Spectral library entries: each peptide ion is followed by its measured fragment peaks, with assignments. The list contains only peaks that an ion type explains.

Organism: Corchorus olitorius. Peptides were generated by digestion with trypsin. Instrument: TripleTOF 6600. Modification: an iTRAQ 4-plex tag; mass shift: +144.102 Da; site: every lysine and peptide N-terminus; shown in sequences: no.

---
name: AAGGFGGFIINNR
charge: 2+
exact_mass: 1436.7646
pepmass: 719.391
mzs: [145.108, 175.121, 188.155, 216.148, 272.141, 287.192, 401.226, 403.202, 516.299, 548.289, 605.324, 629.364, 662.334, 809.394, 890.496, 922.494, 1037.545, 1094.588, 1151.605, 1222.633]
intensities: [985, 420, 736, 378, 266, 267, 506, 266, 200, 333, 200, 399, 464, 333, 266, 200, 137, 267, 333, 999]
ann: ["intact tag", "y1", "a1", "b1", "y2-NH3", "b2", "b4", "y3", "y4", "b5", "b6", "y5", "b7", "b8", "y8", "b9", "y9", "y10", "y11", "y12"]
Est. probability: 0.99

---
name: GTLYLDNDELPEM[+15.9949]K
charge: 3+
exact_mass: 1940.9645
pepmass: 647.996
mzs: [136.080, 145.110, 291.216, 303.179, 374.253, 388.267, 416.271, 438.260, 444.723, 567.293, 579.334, 664.365, 664.422, 692.408, 807.452, 1019.528, 1036.500, 1165.568]
intensities: [233, 525, 466, 599, 758, 267, 936, 233, 175, 233, 999, 291, 175, 408, 408, 117, 350, 117]
ann: ["Y immonium", "intact tag", "y1", "b2", "y2-CH4SO", "a3", "b3", "y2", "y6-H2O²⁺", "y3", "b4", "y4", "a5", "b5", "b6", "b8-NH3", "b8", "b9"]
Est. probability: 0.99

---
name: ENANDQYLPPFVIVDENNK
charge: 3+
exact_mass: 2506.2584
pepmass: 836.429
mzs: [120.080, 136.074, 145.113, 274.154, 291.224, 342.181, 405.253, 431.244, 441.257, 459.240, 519.295, 573.282, 688.284, 763.377, 816.360, 817.377, 862.458, 979.406, 1074.634, 1075.526, 1221.697, 1318.707]
intensities: [201, 652, 251, 251, 301, 150, 301, 150, 351, 201, 153, 210, 519, 150, 999, 251, 103, 357, 103, 102, 100, 100]
ann: ["F immonium", "Y immonium", "intact tag", "b1", "y1", "internal PPF", "y2", "a3", "internal PPFV", "b3", "y3", "b4", "b5", "y5", "b6", "b6 iso1", "y6", "b7", "y8", "b8-NH3", "y9", "y10"]
Est. probability: 0.99

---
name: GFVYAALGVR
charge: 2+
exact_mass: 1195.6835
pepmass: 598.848
mzs: [112.087, 120.078, 136.074, 145.113, 157.096, 158.092, 174.139, 175.117, 202.132, 257.161, 306.141, 314.180, 321.208, 331.207, 349.194, 420.266, 427.261, 444.284, 448.267, 498.313, 515.322, 586.368, 611.330, 682.379, 749.423, 753.402, 848.506, 995.566]
intensities: [27, 36, 56, 45, 27, 68, 271, 451, 528, 32, 54, 72, 111, 41, 999, 422, 45, 27, 125, 41, 55, 108, 87, 122, 264, 74, 146, 114]
ann: ["R-NH3 immonium", "F immonium", "Y immonium", "intact tag", "internal GV", "y1-NH3", "a1", "y1", "b1", "y2-NH3", "internal YAA", "y3-NH3", "a2", "y3", "b2", "a3", "y4-NH3", "y4", "b3", "y5-NH3", "y5", "y6", "b4", "b5", "y7", "b6", "y8", "y9"]
Est. probability: 0.99